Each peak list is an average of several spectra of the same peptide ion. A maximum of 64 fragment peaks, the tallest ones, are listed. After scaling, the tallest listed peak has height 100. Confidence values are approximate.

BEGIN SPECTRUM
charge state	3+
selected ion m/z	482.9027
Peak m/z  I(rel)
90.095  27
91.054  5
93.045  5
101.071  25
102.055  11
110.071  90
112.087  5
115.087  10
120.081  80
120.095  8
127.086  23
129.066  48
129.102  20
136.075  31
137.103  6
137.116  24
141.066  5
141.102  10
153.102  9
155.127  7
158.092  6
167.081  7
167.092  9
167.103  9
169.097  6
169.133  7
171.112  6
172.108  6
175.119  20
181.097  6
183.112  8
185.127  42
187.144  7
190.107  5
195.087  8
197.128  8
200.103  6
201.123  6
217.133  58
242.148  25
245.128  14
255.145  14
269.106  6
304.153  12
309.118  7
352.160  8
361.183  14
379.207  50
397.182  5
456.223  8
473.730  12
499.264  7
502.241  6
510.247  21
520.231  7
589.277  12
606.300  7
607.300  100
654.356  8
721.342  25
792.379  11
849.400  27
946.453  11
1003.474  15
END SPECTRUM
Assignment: AGAPFGPGANPMHGR[Label:13C(6)15N(4)], probability 99%
Modifications: a heavy SILAC label on R15
Calculated monoisotopic mass: 1445.6862 Da
Order not shown by the fragments: A1-G2, P4-F5
Identified fragments: a2 = 101.071, immonium H = 110.071, immonium F = 120.081, b2 = 129.066, internal AP-28 = 141.102, internal HG-28 = 167.092, internal AP = 169.097, a3 = 172.108, y1 = 185.127, y3^2+ = 190.107, internal HG = 195.087, b3 = 200.103, internal PF-28 = 217.133, y2 = 242.148, internal PF = 245.128, internal MH = 269.106, y5^2+ = 304.153, y3 = 379.207, internal PFGPG = 456.223, y9^2+ = 473.730, y10^2+ = 502.241, y4 = 510.247, y5 = 607.300, y6 = 721.342, y7 = 792.379, y8 = 849.400, y9 = 946.453, y10 = 1003.474

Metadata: The sample originates from Escherichia coli. Spectra were acquired by HCD fragmentation.